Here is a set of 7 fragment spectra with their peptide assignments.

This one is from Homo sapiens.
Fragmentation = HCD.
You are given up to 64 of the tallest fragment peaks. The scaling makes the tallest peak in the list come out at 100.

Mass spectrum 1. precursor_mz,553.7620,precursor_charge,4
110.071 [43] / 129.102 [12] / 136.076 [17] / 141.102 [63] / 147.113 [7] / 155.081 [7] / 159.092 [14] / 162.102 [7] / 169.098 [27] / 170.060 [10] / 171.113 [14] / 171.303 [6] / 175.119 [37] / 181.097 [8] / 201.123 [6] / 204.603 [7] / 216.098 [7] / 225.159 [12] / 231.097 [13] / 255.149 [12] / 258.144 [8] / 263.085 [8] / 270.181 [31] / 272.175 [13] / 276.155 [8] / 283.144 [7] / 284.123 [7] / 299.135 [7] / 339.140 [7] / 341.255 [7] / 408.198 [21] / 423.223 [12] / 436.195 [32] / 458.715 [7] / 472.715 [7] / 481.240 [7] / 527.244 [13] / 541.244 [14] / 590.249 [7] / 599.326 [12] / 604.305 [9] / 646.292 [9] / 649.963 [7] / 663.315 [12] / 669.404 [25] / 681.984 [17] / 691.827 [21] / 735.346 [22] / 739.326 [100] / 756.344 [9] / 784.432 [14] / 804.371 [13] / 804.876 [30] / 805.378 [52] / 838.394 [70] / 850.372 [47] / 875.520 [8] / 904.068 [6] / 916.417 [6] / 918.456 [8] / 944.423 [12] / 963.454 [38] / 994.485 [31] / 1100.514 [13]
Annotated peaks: a2 = 141.102; y7 = 850.372; immonium H = 110.071; y8 = 963.454; y1 = 175.119; int(PGSGH) = 436.195; b2 = 169.098; y6 = 735.346; y13 2+ = 691.827; y20 3+ = 681.984; y9 = 1100.514; y12 2+ = 663.315; y14 2+ = 756.344; y5 = 604.305; int(PGSG) = 299.135; int(GSGH) = 339.140; int(PEG) = 284.123
Interpretation: PAPGSGHPEGPGAHLDMNSLDR
ID confidence: 90%
Other contenders: nothing close
Modifications: none
Intensity explained: 36%
Backbone bonds with an ion: 10 of 21

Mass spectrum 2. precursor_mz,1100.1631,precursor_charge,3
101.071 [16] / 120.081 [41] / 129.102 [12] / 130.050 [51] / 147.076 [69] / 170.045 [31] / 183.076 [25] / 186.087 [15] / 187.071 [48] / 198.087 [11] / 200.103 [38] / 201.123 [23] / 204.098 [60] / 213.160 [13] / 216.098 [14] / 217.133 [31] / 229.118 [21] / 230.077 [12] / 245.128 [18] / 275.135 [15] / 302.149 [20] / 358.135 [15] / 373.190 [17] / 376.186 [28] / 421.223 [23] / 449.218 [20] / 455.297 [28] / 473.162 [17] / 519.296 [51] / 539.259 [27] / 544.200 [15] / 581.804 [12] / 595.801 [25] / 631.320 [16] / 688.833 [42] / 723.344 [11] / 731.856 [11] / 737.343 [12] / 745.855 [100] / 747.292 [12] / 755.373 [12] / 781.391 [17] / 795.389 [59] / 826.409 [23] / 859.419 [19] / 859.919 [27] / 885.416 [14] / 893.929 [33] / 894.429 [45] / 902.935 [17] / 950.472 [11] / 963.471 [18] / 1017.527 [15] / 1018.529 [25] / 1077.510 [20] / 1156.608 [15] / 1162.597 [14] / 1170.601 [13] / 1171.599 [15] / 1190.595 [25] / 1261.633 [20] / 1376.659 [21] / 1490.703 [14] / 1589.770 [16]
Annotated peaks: b13 2+ = 745.855; y1 = 147.076; y2 = 204.098; b14 2+ = 795.389; y1-NH3 = 130.050; y2-NH3 = 187.071; b16-NH3 2+ = 894.429; b12 2+ = 688.833; immonium F = 120.081; b16-H2O 2+ = 893.929; b3 = 376.186; b9 2+ = 539.259; b15 2+ isotope = 859.919; b10 = 1190.595; b10 2+ = 595.801; a2 = 201.123; b7 = 826.409; b12 = 1376.659; b2 = 229.118; b11 = 1261.633; b9 = 1077.510; b15 2+ = 859.419; b8 = 963.471; b16 2+ = 902.935; immonium Q = 101.071; b14 = 1589.770; b11 2+ = 631.320; int(GDNA) = 358.135; y6-NH3 = 544.200; y2-H2O = 186.087; y3 = 275.135; int(QS) = 216.098; b13 = 1490.703; a10 = 1162.597; y8 = 747.292; b13-NH3 2+ = 737.343; b6 = 755.373; int(DN) = 230.077; int(QS-H2O) = 198.087; b17-H2O 2+ = 950.472
Interpretation: DLFLEHAHNLADNVQSISTEN(deam)TTADGDNAGQ
ID confidence: 85%
Other contenders: DLFLEHAHNLADNVQSISTENTTADGDN(deam)AGQ (prob. 10%)
The peaks do not settle the modification site.
Modifications: deamidation on N21
Intensity explained: 69%
Backbone bonds with an ion: 17 of 30

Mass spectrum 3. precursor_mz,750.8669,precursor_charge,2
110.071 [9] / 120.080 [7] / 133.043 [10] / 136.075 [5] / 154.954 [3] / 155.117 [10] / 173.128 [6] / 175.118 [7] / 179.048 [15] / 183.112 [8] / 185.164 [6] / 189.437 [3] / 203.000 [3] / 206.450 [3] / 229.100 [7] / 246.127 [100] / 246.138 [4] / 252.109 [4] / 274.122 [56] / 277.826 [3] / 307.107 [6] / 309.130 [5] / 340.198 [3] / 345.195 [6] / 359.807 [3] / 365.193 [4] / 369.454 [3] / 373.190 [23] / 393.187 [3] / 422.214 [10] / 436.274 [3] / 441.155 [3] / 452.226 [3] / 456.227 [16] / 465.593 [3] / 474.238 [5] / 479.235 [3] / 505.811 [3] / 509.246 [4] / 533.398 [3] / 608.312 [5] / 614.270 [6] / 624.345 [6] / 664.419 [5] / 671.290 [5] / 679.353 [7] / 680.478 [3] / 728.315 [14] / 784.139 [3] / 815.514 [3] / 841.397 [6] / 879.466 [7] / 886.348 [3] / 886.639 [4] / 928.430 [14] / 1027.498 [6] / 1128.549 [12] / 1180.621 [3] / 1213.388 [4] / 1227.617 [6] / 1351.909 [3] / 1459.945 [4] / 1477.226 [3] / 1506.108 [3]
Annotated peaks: a2 = 246.127; b2 = 274.122; b3 = 373.190; b4-H2O = 456.227; y1 = 179.048; y10 = 928.430; y8 = 728.315; y12 = 1128.549; a1 = 133.043; immonium H = 110.071; a3 = 345.195; y6 = 614.270; y9 = 841.397; y13 = 1227.617; y11 = 1027.498; y3 = 307.107; b4 = 474.238; int(GGHG) = 309.130; y7 = 671.290; int(GGH) = 252.109; int(IGGH) = 365.193
Interpretation: C(cam)LVTVSIGGHGLGAC(cam)
ID confidence: 99%
Other contenders: nothing close
Modifications: carbamidomethylation on C1 and carbamidomethylation on C15
Intensity explained: 63%
Backbone bonds with an ion: 10 of 14

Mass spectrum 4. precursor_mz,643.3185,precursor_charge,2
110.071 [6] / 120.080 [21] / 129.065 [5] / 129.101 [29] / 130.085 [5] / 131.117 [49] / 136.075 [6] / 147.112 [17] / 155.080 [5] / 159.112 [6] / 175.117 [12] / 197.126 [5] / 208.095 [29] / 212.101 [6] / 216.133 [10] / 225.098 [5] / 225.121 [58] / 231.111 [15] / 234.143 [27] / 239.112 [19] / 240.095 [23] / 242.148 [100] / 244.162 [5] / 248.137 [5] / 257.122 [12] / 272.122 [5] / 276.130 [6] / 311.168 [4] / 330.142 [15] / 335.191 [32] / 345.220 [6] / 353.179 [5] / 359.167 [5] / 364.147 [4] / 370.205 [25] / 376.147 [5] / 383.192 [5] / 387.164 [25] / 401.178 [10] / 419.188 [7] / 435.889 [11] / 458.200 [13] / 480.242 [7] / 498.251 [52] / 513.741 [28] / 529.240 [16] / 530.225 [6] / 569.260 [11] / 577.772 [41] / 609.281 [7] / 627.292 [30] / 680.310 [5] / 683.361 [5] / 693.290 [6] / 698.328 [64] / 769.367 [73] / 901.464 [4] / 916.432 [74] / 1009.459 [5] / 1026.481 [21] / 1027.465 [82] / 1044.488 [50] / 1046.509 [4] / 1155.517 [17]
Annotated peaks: b2 = 242.148; y9-NH3 = 1027.465; y8 = 916.432; y7 = 769.367; y6 = 698.328; b2-NH3 = 225.121; y4 = 498.251; y9 = 1044.488; y10-H2O 2+ = 577.772; y3 = 335.191; y5 = 627.292; y1-H2O = 129.101; y9-H2O 2+ = 513.741; y2 = 234.143; b3 = 370.205; y9-H2O = 1026.481; immonium F = 120.080; y10-NH3 = 1155.517; y1 = 147.112; int(QQ) = 257.122; y2-H2O = 216.133; int(FAAE) = 419.188; y5-H2O = 609.281; y4-H2O = 480.242; int(QF) = 276.130; immonium Y = 136.075; b3-NH3 = 353.179; y1-NH3 = 130.085; int(QF-CO) = 248.137; int(AAE) = 272.122; int(AEY) = 364.147
Interpretation: IQQFAAEYTSK
ID confidence: 99%
Other contenders: nothing close
Modifications: none
Intensity explained: 72%
Backbone bonds with an ion: 9 of 10

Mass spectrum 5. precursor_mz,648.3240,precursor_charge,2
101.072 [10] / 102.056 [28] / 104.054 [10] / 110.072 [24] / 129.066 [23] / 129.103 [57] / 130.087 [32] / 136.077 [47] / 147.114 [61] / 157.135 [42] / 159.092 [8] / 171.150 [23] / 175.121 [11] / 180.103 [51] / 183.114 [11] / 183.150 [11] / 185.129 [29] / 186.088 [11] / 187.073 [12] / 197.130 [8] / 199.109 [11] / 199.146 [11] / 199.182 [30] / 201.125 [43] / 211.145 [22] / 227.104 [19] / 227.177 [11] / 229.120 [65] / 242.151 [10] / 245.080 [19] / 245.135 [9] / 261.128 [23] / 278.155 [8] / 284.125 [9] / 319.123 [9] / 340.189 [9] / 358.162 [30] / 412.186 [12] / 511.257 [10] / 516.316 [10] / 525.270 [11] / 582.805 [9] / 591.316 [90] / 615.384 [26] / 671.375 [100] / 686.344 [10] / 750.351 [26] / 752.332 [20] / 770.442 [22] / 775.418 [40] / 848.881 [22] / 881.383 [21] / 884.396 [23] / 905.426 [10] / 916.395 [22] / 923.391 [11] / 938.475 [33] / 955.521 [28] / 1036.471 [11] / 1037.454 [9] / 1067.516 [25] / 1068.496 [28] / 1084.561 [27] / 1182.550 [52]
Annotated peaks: b2 = 229.120; y1 = 147.114; y1-H2O = 129.103; y9 = 1182.550; immonium Y = 136.077; a2 = 201.125; y6 = 775.418; y7 = 938.475; y1-NH3 = 130.087; b3 = 358.162; immonium E = 102.056; y5 = 615.384; y8 = 1067.516; y4 = 516.316; immonium Q = 101.072
Interpretation: IDEYC(cam)VQQLK
ID confidence: 99%
Other contenders: nothing close
Modifications: carbamidomethylation on C5
Intensity explained: 36%
Backbone bonds with an ion: 7 of 9

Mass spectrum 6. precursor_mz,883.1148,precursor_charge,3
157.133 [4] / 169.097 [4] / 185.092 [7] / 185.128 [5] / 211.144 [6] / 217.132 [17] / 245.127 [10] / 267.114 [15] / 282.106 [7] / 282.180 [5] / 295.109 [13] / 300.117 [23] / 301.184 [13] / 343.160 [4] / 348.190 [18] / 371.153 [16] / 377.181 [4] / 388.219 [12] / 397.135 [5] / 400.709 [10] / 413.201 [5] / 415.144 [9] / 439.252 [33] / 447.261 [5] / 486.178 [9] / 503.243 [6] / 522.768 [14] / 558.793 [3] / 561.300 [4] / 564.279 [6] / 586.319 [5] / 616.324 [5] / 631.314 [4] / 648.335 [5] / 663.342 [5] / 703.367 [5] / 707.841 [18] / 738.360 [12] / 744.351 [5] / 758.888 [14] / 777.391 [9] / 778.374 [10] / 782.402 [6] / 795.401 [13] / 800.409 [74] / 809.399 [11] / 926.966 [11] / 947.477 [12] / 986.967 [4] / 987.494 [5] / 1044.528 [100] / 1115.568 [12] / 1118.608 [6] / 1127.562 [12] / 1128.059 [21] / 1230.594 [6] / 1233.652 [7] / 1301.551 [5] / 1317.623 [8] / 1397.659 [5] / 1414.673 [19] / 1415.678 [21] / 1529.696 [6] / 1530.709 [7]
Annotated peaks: y10 = 1044.528; y8 = 800.409; int(PLLD) = 439.252; int(DPS) = 300.117; y14 isotope = 1415.678; y14 = 1414.673; y14 2+ = 707.841; b3 = 348.190; int(FP-CO) = 217.132; int(PSDA) = 371.153; y10 2+ = 522.768; y3 = 301.184; b7 = 795.401; y11 = 1115.568; y9 = 947.477; y4 = 388.219; y18 2+ = 926.966; y8 2+ = 400.709; b7-NH3 = 778.374; int(FP) = 245.127; int(DPSD) = 415.144; b7-H2O = 777.391; y13 = 1317.623; int(DPS-H2O) = 282.106; b11 = 1233.652; int(PS) = 185.092; y15 isotope = 1530.709; int(PL) = 211.144; y12 = 1230.594; y5 = 503.243; y15 = 1529.696; y8-H2O = 782.402; b10 = 1118.608; int(LDPS) = 413.201; b2 = 185.128; y7 = 703.367; b6 = 648.335; y6 = 616.324; y14-NH3 = 1397.659; b4 = 447.261; b6-NH3 = 631.314; int(AP) = 169.097; int(YVN) = 377.181; b5 = 561.300; a2 = 157.133
Interpretation: ALYVNSFPLLDPSDAPFPSLDSPGK
ID confidence: 99%
Other contenders: nothing close
Modifications: none
Intensity explained: 79%
Backbone bonds with an ion: 19 of 24

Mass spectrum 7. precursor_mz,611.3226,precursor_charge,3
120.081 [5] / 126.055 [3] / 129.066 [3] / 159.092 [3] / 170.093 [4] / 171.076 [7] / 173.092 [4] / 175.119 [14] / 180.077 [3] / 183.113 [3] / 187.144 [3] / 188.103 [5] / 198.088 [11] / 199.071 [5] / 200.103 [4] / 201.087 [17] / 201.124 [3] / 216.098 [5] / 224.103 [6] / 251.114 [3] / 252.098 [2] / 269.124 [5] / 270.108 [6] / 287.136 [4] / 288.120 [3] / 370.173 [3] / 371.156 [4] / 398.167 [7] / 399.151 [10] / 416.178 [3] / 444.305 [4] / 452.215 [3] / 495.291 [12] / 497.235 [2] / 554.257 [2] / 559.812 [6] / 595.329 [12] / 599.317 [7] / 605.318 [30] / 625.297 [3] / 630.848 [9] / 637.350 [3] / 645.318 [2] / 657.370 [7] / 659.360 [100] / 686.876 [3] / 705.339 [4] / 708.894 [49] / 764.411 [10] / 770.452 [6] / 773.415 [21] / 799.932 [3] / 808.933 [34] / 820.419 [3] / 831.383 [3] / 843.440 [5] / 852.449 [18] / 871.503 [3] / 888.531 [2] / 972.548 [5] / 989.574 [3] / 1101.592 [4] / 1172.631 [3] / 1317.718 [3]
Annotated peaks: y12 2+ = 659.360; y13 2+ = 708.894; y15 2+ = 808.933; precursor-H2O 3+ = 605.318; y14 2+ = 773.415; y16 2+ = 852.449; int(AE) = 201.087; y1 = 175.119; y8 2+ = 495.291; y10 2+ = 595.329; b2-H2O = 198.088; b4-NH3 = 399.151; y14-H2O 2+ = 764.411; y11 2+ = 630.848; y5-NH3 = 657.370; b4-H2O = 398.167; b3-NH3 = 270.108; y9 2+ = 559.812; y6-NH3 = 770.452; b3-H2O = 269.124; b2 = 216.098; a2 = 188.103; b2-NH3 = 199.071; y16-H2O 2+ = 843.440; y8-NH3 = 972.548; int(GAA) = 200.103; y3 = 444.305; y9-NH3 = 1101.592; int(AE-CO) = 173.092; b3 = 287.136; b16-H2O 2+ = 820.419; int(GA) = 129.066; b4 = 416.178; y7-NH3 = 871.503; y8 = 989.574; y10-NH3 = 1172.631; b7-H2O = 625.297; int(SAE) = 288.120; y12 = 1317.718; y15-H2O 2+ = 799.932; b5-H2O = 497.235; y7 = 888.531; b6-H2O = 554.257
Interpretation: QSAEVGAAETTLTELRR
ID confidence: 99%
Other contenders: nothing close
Modifications: none
Intensity explained: 86%
Backbone bonds with an ion: 12 of 16